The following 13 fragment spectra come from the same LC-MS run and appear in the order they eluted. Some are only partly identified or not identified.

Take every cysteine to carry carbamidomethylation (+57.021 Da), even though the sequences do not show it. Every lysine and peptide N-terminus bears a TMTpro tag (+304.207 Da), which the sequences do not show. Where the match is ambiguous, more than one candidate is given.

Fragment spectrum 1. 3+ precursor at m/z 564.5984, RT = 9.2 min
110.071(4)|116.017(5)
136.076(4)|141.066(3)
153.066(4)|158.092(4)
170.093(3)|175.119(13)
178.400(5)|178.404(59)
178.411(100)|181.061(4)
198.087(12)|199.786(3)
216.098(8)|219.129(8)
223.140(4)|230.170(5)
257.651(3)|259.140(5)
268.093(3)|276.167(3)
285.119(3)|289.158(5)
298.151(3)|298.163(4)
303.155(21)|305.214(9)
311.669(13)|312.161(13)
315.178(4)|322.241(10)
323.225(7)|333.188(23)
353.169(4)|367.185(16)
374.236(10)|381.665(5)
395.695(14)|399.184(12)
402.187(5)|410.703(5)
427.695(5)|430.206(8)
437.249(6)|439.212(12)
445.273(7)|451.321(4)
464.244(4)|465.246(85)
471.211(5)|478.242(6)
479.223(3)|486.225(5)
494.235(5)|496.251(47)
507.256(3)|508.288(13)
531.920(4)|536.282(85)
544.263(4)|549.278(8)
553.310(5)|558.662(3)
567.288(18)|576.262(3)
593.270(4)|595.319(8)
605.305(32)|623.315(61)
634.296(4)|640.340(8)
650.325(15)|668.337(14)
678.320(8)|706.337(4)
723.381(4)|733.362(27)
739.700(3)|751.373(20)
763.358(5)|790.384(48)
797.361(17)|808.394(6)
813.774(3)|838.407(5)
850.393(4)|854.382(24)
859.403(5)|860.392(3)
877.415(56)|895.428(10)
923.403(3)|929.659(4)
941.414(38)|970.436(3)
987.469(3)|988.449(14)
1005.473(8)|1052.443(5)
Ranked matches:
  CASQSGM(ox)T(-h2o)AYGTR (60%)
Annotated peaks: [(136.08, "Imm-Y"), (158.09, "y1-NH3"), (175.12, "y1"), (198.09, "internal SQ-H2O"), (216.10, "internal SQ"), (259.14, "y2-NH3"), (276.17, "y2"), (305.21, "whole tag"), (315.18, "y3-H2O"), (333.19, "y3"), (367.19, "y7-CH4SO²⁺"), (395.70, "y8-CH4SO²⁺"), (399.18, "y7²⁺"), (427.70, "y8²⁺"), (437.25, "a1"), (439.21, "y9-CH4SO²⁺"), (465.25, "b1"), (471.21, "y9²⁺"), (478.24, "y4-H2O"), (479.22, "y4-NH3"), (496.25, "y4"), (508.29, "a2"), (536.28, "b2"), (549.28, "y5-H2O"), (567.29, "y5"), (595.32, "a3"), (605.31, "b3-H2O"), (623.32, "b3"), (650.33, "y6"), (723.38, "a4"), (733.36, "b4-H2O"), (751.37, "b4"), (790.38, "y8-CH4SO"), (797.36, "y7"), (838.41, "b5"), (854.38, "y8"), (877.42, "b6-H2O"), (895.43, "b6"), (923.40, "y9-H2O"), (941.41, "y9"), (1005.47, "y10-CH4SO"), (1052.44, "y10-NH3")]

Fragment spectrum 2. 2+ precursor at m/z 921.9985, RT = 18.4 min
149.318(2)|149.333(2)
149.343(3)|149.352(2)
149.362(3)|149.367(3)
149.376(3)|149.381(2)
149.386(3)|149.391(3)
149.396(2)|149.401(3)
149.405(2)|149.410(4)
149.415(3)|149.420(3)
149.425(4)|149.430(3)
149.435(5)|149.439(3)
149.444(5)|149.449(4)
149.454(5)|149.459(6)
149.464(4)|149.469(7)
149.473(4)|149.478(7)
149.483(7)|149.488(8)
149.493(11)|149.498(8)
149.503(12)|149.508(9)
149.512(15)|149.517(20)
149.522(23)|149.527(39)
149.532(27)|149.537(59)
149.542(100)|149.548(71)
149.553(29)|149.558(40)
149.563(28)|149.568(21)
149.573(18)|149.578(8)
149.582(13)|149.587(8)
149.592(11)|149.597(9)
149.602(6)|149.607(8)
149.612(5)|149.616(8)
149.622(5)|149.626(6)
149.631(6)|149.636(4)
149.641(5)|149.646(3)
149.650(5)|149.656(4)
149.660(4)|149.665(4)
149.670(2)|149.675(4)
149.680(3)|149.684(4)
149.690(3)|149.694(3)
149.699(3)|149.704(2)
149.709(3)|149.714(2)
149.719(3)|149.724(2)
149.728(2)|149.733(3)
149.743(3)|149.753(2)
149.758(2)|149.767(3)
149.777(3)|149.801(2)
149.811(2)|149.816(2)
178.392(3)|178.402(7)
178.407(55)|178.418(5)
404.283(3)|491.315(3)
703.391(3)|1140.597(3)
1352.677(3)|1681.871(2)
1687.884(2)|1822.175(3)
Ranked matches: not identified

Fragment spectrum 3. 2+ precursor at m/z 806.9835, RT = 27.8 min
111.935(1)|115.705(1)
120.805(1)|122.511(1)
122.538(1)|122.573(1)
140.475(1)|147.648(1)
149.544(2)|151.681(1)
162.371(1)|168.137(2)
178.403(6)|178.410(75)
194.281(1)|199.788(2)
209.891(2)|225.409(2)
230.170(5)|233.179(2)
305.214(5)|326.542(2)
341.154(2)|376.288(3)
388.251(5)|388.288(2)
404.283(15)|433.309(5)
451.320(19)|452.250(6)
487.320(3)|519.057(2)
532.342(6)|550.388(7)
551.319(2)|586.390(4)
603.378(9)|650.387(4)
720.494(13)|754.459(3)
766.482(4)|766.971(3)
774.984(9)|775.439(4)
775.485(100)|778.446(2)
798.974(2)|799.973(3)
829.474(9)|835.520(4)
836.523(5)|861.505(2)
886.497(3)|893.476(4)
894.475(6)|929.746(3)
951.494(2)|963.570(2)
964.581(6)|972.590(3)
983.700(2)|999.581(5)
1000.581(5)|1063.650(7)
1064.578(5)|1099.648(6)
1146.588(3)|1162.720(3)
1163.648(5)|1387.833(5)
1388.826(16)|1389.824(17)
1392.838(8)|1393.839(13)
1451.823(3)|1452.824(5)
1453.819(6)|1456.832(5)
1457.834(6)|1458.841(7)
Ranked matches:
  M(ox)VVQDGIVK (90%)
Molecular formula: C59[13C]14H127N13[15N]4O20S
Annotated peaks: [(305.21, "whole tag"), (433.31, "y1-H2O"), (451.32, "y1"), (452.25, "b1"), (487.32, "b2-CH4SO"), (550.39, "y2"), (551.32, "b2"), (586.39, "b3-CH4SO"), (650.39, "b3"), (720.49, "y4"), (774.98, "p-CH4SO²⁺"), (778.45, "b4"), (829.47, "b5-CH4SO"), (835.52, "y5"), (886.50, "b6-CH4SO"), (893.48, "b5"), (999.58, "b7-CH4SO"), (1000.58, "b7-CH4SO iso1")]

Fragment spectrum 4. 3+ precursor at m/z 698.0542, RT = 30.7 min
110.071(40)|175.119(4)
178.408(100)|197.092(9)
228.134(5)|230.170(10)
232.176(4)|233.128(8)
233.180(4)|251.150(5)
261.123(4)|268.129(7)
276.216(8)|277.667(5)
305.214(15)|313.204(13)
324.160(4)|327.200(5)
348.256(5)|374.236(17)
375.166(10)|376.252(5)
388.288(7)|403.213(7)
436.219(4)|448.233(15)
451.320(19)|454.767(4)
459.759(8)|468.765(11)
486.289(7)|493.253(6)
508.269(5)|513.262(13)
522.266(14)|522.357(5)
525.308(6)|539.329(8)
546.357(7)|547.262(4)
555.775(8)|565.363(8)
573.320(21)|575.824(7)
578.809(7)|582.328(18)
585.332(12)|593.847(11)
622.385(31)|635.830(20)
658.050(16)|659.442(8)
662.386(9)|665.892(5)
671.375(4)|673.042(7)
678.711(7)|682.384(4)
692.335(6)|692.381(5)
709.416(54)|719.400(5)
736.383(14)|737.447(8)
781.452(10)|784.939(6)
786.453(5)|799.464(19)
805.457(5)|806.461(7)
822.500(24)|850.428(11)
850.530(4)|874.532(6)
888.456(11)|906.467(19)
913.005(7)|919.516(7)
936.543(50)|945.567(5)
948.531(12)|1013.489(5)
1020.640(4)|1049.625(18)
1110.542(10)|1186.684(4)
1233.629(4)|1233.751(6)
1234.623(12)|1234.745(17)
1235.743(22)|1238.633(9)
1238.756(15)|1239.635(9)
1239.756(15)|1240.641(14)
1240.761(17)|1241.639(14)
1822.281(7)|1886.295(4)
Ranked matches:
  CP(ox)NLTHLNLSGNK (75%)
Annotated peaks: [(110.07, "Imm-H"), (305.21, "whole tag"), (451.32, "y1"), (513.26, "b6-H2O²⁺"), (522.27, "b6²⁺"), (565.36, "y2"), (578.81, "b7²⁺"), (585.33, "y8-NH3²⁺"), (593.85, "y8²⁺"), (622.39, "y3"), (635.83, "b8²⁺"), (692.34, "b3"), (709.42, "y4"), (805.46, "y12-H2O²⁺"), (822.50, "y5"), (888.46, "b5-H2O"), (906.47, "b5"), (919.52, "y6-NH3"), (936.54, "y6"), (1049.63, "y7"), (1186.68, "y8")]

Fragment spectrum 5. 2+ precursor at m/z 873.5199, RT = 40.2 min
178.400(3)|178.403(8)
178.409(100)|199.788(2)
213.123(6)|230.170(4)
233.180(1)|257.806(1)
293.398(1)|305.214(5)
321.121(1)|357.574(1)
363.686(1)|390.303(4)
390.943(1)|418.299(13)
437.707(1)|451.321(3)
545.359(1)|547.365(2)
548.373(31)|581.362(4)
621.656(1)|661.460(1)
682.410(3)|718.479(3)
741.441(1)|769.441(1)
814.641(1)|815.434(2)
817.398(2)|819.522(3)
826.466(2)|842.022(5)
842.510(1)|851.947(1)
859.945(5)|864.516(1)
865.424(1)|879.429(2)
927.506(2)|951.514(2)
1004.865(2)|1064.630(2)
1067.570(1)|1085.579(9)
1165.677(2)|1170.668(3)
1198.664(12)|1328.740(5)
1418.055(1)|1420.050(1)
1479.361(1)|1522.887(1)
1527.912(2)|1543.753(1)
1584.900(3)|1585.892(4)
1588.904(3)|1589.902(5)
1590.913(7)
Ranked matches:
  IYTSGTTGLPK (35%)
  LYTSGTTGLPK (30%)
  IYTSGTTGIPK (30%)
The I/L forms fit the peaks equally well.
Annotated peaks for the leading candidate: [(305.21, "whole tag"), (390.30, "a1"), (418.30, "b1"), (451.32, "y1"), (548.37, "y2"), (581.36, "b2"), (661.46, "y3"), (682.41, "b3"), (718.48, "y4"), (769.44, "b4"), (819.52, "y5"), (826.47, "b5"), (864.52, "p-H2O²⁺"), (927.51, "b6"), (1064.63, "y8"), (1067.57, "b8-H2O"), (1085.58, "b8"), (1165.68, "y9"), (1170.67, "a9"), (1198.66, "b9"), (1328.74, "y10")]

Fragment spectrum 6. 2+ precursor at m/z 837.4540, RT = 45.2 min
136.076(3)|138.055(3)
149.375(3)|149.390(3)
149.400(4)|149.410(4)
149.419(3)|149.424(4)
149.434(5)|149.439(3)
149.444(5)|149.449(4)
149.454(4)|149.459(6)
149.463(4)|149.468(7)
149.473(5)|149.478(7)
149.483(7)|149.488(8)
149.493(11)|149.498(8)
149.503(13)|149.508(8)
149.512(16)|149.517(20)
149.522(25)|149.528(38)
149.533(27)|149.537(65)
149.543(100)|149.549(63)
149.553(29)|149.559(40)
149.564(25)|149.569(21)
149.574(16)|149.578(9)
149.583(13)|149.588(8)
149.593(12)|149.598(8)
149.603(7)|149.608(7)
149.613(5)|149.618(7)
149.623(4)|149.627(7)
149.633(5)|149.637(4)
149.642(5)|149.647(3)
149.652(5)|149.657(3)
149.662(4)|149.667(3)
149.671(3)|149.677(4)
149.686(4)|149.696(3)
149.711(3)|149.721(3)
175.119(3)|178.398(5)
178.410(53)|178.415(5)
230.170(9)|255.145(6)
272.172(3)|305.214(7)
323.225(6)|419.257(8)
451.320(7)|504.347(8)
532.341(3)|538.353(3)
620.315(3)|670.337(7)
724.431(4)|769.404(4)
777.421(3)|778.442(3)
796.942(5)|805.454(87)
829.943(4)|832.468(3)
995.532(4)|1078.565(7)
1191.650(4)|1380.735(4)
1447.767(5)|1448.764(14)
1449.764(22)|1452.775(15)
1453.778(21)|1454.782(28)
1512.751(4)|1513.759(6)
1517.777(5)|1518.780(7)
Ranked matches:
  NIM(ox)YIVGQYPR (60%)
Annotated peaks: [(136.08, "Imm-Y"), (175.12, "y1"), (255.15, "y2-NH3"), (272.17, "y2"), (305.21, "whole tag"), (419.26, "b1"), (504.35, "a2"), (532.34, "b2"), (620.32, "y5"), (778.44, "b4-CH4SO"), (805.45, "p-CH4SO²⁺"), (832.47, "y7"), (995.53, "y8"), (1078.57, "y9-CH4SO"), (1191.65, "y10-CH4SO")]

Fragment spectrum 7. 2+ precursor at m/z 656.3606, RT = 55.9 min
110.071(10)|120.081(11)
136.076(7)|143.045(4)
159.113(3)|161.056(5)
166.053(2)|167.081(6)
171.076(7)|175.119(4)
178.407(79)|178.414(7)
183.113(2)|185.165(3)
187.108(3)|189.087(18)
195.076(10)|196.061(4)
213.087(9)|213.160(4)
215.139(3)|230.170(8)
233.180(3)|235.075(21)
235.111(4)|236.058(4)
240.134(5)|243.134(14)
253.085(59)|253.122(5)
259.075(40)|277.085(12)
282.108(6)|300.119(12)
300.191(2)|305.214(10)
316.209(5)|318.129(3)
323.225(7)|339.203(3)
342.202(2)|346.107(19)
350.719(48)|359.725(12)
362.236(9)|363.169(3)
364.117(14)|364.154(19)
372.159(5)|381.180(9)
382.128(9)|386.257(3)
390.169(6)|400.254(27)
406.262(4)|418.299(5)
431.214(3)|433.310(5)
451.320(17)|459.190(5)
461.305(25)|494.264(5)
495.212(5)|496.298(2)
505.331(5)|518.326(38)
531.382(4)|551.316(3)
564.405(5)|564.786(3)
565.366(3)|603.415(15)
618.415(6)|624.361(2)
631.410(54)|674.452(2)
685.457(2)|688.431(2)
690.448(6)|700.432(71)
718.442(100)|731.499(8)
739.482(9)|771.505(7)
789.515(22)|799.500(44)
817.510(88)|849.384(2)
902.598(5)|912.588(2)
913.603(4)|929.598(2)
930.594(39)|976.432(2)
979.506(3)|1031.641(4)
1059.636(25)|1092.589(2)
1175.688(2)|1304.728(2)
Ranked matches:
  GVGISVLEM(ox)S (99%)
Molecular formula: C50[13C]7H99N11[15N]2O19S
Annotated peaks: [(159.11, "internal SV-CO"), (185.17, "internal VL-CO"), (187.11, "internal SV"), (189.09, "y2-CH4SO"), (213.16, "internal VL"), (215.14, "internal LE-CO"), (235.08, "y2-H2O"), (243.13, "internal LE"), (253.09, "y2"), (259.08, "internal EM(ox)-H2O"), (277.09, "internal EM(ox)"), (300.19, "internal ISV"), (305.21, "whole tag"), (318.13, "y3-CH4SO"), (342.20, "internal VLE"), (362.24, "b1"), (364.12, "y3-H2O"), (372.16, "internal LEM(ox)-H2O"), (382.13, "y3"), (390.17, "internal LEM(ox)"), (431.21, "y4-CH4SO"), (433.31, "a2"), (461.31, "b2"), (495.21, "y4"), (518.33, "b3"), (603.42, "a4"), (624.36, "p-CH4SO²⁺"), (631.41, "b4"), (690.45, "a5"), (700.43, "b5-H2O"), (718.44, "b5"), (789.52, "a6"), (799.50, "b6-H2O"), (817.51, "b6"), (902.60, "a7"), (912.59, "b7-H2O"), (930.59, "b7"), (1031.64, "a8"), (1059.64, "b8")]

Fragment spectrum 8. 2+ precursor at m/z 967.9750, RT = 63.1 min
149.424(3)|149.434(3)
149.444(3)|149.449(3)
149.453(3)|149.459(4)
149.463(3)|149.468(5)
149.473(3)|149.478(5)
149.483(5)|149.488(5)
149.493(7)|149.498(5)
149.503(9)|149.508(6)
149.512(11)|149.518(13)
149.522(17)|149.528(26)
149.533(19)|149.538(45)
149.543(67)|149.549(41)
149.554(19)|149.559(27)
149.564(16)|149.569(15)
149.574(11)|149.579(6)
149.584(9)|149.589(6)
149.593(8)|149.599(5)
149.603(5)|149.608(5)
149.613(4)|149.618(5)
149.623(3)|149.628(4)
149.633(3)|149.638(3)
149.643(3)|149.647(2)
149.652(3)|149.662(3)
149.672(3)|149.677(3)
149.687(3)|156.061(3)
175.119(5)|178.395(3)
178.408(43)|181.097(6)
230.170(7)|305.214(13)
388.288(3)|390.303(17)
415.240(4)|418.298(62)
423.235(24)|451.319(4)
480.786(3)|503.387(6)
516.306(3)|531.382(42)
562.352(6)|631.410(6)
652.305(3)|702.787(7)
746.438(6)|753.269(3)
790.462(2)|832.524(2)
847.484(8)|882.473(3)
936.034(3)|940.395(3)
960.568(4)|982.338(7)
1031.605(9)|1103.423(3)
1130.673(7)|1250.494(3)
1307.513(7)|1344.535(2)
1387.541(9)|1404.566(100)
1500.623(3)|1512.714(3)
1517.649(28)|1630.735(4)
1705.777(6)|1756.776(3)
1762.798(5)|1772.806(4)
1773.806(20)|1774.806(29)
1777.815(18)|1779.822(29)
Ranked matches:
  IIPGFM(diox)CQGGDFTR (90%)
Molecular formula: C78[13C]7H132N20[15N]2O25S2
Annotated peaks: [(175.12, "y1"), (305.21, "whole tag"), (390.30, "a1"), (418.30, "b1"), (423.24, "y3"), (503.39, "a2"), (531.38, "b2"), (652.31, "y6"), (702.79, "y12²⁺"), (753.27, "internal PGFM(diox)CQ"), (832.52, "b5"), (940.40, "y8"), (1103.42, "y9"), (1250.49, "y10"), (1307.51, "y11"), (1387.54, "y12-NH3"), (1404.57, "y12"), (1500.62, "y13-NH3"), (1512.71, "b11"), (1517.65, "y13")]

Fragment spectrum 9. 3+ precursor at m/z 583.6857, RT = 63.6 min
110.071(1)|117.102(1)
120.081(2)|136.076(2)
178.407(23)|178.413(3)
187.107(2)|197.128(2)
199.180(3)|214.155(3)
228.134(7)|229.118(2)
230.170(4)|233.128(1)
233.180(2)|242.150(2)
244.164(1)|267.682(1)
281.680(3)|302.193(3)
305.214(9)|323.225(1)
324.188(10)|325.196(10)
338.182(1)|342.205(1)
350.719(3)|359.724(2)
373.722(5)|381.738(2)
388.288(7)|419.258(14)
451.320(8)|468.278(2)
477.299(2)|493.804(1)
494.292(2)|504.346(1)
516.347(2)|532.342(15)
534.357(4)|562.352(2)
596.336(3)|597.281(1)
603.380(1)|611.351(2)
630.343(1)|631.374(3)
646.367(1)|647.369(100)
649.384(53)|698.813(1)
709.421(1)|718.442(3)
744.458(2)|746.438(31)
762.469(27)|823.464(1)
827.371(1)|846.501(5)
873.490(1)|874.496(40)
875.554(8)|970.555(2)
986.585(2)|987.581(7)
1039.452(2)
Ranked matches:
  NLDVQLLDT(-h2o)K (90%)
Molecular formula: C66[13C]14H135N15[15N]4O23
Annotated peaks: [(214.16, "internal QL-CO"), (228.13, "internal VQ"), (229.12, "internal LD"), (242.15, "internal QL"), (267.68, "y2²⁺"), (305.21, "whole tag"), (325.20, "y3²⁺"), (342.21, "internal LLD"), (381.74, "y4²⁺"), (419.26, "b1"), (451.32, "y1"), (504.35, "a2"), (516.35, "y2-H2O"), (532.34, "b2"), (534.36, "y2"), (630.34, "b3-NH3"), (631.37, "y3-H2O"), (647.37, "b3"), (649.38, "y3"), (718.44, "a4"), (744.46, "y4-H2O"), (746.44, "b4"), (762.47, "y4"), (846.50, "a5"), (874.50, "b5"), (875.55, "y5"), (970.56, "b6-NH3"), (986.59, "y6-NH3"), (987.58, "b6")]

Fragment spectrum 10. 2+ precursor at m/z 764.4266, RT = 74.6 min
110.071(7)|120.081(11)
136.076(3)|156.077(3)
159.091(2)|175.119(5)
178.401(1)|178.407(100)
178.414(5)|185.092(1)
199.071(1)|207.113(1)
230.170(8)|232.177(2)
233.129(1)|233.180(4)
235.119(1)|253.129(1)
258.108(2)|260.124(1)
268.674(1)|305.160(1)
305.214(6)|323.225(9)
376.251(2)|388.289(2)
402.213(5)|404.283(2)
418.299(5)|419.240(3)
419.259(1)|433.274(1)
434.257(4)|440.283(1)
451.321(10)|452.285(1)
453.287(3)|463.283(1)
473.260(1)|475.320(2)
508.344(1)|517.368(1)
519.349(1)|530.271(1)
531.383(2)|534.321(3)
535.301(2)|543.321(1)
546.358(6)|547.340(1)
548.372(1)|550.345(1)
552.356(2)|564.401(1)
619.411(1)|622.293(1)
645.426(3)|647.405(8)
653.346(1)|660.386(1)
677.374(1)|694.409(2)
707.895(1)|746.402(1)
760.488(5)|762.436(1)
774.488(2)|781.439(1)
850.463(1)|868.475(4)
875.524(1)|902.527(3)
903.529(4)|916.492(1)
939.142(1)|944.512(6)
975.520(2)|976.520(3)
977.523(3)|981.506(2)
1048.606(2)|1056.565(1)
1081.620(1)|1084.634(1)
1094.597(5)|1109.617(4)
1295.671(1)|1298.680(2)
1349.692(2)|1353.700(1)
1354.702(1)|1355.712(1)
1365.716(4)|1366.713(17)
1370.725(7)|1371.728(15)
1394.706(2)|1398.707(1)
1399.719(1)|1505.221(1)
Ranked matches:
  EIFSSLQPFR (80%)
Annotated peaks: [(120.08, "Imm-F"), (175.12, "y1"), (305.16, "y2-NH3"), (305.21, "whole tag"), (402.21, "y3-NH3"), (419.24, "y3"), (434.26, "b1"), (519.35, "a2"), (530.27, "y4-NH3"), (547.34, "b2"), (660.39, "y5"), (694.41, "b3"), (781.44, "b4"), (850.46, "b5-H2O"), (868.48, "b5"), (981.51, "y8"), (1081.62, "a7"), (1094.60, "y9"), (1109.62, "b7")]

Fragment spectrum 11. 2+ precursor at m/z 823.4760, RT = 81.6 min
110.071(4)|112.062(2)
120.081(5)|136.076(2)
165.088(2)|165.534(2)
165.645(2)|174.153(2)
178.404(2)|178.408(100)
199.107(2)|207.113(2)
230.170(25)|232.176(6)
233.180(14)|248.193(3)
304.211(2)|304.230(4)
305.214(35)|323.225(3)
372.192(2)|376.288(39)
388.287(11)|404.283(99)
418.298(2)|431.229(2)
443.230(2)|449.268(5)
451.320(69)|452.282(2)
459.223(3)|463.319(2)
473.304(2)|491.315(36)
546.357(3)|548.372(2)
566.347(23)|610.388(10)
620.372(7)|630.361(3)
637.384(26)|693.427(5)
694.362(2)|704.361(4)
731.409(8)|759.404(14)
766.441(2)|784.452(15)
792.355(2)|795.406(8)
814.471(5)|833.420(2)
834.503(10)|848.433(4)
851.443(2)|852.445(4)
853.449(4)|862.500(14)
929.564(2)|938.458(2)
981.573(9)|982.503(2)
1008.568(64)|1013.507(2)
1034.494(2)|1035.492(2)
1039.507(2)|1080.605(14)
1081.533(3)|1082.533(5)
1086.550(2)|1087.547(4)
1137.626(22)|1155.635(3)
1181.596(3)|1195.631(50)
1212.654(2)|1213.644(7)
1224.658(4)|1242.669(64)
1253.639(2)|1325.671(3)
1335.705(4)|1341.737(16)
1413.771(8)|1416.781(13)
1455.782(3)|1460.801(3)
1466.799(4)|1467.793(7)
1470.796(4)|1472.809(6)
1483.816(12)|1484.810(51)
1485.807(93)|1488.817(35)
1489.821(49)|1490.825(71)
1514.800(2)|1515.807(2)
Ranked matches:
  VSFE(-h2o)LFADK (90%)
Molecular formula: C66[13C]14H122N12[15N]4O20
Annotated peaks: [(120.08, "Imm-F"), (305.21, "whole tag"), (372.19, "internal FE(-h2o)L"), (376.29, "a1"), (404.28, "b1"), (443.23, "internal E(-h2o)LFA"), (449.27, "y5²⁺"), (451.32, "y1"), (459.22, "internal SFE(-h2o)L"), (463.32, "a2"), (473.30, "b2-H2O"), (491.32, "b2"), (566.35, "y2"), (610.39, "a3"), (620.37, "b3-H2O"), (637.38, "y3"), (731.41, "b4-H2O"), (766.44, "y4-H2O"), (784.45, "y4"), (814.47, "p-H2O²⁺"), (834.50, "a5"), (862.50, "b5"), (1008.57, "y6"), (1080.61, "b7"), (1137.63, "y7-H2O"), (1155.64, "y7"), (1195.63, "b8"), (1224.66, "y8-H2O"), (1242.67, "y8")]

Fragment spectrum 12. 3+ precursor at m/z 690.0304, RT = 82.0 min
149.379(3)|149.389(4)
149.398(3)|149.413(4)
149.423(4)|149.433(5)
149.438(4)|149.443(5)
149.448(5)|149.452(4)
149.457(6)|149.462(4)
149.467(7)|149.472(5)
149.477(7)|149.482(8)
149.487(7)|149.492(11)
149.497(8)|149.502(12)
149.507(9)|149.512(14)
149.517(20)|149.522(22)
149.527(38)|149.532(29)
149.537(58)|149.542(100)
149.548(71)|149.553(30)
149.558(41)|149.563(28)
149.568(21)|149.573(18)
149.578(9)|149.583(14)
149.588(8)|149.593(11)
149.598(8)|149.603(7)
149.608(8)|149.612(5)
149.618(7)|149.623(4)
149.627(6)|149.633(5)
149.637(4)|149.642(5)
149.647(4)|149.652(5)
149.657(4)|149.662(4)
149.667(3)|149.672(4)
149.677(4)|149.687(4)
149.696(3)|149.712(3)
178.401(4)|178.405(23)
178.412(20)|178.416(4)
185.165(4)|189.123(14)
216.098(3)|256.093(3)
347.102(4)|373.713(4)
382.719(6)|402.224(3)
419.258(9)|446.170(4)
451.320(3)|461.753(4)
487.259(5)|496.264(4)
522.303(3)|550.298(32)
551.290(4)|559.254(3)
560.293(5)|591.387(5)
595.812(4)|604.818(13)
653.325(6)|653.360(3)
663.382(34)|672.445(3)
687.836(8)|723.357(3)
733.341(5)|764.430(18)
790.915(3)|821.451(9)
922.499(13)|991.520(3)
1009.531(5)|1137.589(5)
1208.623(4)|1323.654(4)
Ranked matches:
  NMITGTSQADCAVLIVA (90%)
Molecular formula: C81[13C]7H151N21[15N]2O29S2
Annotated peaks: [(189.12, "y2"), (419.26, "b1"), (522.30, "a2"), (550.30, "b2"), (663.38, "b3"), (764.43, "b4"), (821.45, "b5"), (922.50, "b6"), (991.52, "b7-H2O"), (1009.53, "b7"), (1137.59, "b8"), (1208.62, "b9"), (1323.65, "b10")]

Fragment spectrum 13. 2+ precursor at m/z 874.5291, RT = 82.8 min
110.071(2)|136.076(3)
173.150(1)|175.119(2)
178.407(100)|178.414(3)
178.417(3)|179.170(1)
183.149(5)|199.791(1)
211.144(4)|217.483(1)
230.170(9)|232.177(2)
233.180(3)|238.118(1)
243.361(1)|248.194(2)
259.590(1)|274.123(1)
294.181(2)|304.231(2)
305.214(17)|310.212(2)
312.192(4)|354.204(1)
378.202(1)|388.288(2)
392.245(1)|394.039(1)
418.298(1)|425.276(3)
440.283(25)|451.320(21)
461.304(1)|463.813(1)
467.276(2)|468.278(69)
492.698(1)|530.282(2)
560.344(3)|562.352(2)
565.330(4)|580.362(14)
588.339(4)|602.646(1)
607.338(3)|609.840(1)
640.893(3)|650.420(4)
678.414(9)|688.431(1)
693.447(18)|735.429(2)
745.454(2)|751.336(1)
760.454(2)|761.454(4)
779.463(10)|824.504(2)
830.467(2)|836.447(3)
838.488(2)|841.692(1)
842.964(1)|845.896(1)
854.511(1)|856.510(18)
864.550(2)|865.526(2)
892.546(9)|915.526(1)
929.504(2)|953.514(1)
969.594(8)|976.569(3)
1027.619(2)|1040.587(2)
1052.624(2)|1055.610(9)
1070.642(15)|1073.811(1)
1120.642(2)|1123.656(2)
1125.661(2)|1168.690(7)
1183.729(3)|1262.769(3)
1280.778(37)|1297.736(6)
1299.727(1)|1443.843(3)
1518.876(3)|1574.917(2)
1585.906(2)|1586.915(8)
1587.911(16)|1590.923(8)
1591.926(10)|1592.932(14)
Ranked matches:
  YPITLYLEK (99%)
Molecular formula: C72[13C]14H136N12[15N]4O21
Annotated peaks: [(136.08, "Imm-Y"), (183.15, "internal PI-CO"), (211.14, "internal PI"), (294.18, "internal PIT-H2O"), (305.21, "whole tag"), (312.19, "internal PIT"), (378.20, "internal TLY"), (425.28, "internal PITL"), (440.28, "a1"), (451.32, "y1"), (468.28, "b1"), (562.35, "y2-H2O"), (565.33, "b2"), (580.36, "y2"), (588.34, "internal PITLY"), (640.89, "y8²⁺"), (650.42, "a3"), (678.41, "b3"), (693.45, "y3"), (761.45, "b4-H2O"), (779.46, "b4"), (856.51, "y4"), (864.55, "a5"), (865.53, "p-H2O²⁺"), (892.55, "b5"), (969.59, "y5"), (1027.62, "a6"), (1052.62, "y6-H2O"), (1055.61, "b6"), (1070.64, "y6"), (1168.69, "b7"), (1183.73, "y7"), (1262.77, "y8-H2O"), (1280.78, "y8"), (1297.74, "b8")]

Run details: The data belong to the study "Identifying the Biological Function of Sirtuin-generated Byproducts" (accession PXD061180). Sample: Homo sapiens. Sample conditions: strain: HCT116; material: cell lysate; extract: soluble fraction after 48-58 °C heat gradient; multiplexed treatments: water control, O-acetyl-ADP-ribose, ADP-ribose, nicotinamide, NAD, AMP (1 mM each). The protease used was trypsin. Instrument used: Orbitrap Fusion Lumos. Fragmentation used: HCD.